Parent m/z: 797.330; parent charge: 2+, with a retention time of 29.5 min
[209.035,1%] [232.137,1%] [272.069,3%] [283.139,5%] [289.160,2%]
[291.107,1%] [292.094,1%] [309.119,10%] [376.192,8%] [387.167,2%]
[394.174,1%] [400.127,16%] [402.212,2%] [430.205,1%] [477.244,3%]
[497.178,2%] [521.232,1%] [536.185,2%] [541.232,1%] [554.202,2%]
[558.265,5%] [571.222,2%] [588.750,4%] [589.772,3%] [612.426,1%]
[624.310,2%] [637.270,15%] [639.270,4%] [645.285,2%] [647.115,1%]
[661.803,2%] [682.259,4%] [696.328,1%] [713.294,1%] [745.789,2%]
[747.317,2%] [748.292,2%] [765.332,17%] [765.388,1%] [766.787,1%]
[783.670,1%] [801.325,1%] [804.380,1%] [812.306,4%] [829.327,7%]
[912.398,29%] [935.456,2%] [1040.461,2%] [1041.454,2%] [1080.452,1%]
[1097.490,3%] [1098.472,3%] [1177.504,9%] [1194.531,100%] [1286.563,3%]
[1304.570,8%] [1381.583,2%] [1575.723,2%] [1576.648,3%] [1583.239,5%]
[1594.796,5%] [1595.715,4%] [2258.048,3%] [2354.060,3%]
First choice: (-17.03)-QC(+57.02)QPGQFQC(+57.02)TSGGR (very strong, 99%)
Matched intensity: 75%; Bond coverage: 11 of 13; Order not fixed by the main ion series: Q1-C2, G13-R14
Assignments:
* 232.137 = y2
* 272.069 = b2
* 283.139 = int. QPG
* 289.160 = y3
* 376.192 = y4
* 400.127 = b3
* 430.205 = int. PGQF
* 477.244 = y5
* 497.178 = b4
* 536.185 = b5-18
* 554.202 = b5
* 558.265 = int. PGQFQ
* 637.270 = y6
* 661.803 = y12(2+)
* 682.259 = b6
* 747.317 = y7-18
* 748.292 = y7-17
* 765.332 = y7
* 812.306 = b7-17
* 829.327 = b7
* 912.398 = y8
* 1040.461 = y9
* 1080.452 = y10-17
* 1097.490 = y10
* 1177.504 = y11-17
* 1194.531 = y11
* 1304.570 = y12-18

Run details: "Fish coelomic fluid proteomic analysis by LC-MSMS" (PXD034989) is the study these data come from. Proteins were cut into peptides with trypsin. The mass spectrometer used for acquisition was timsTOF Pro.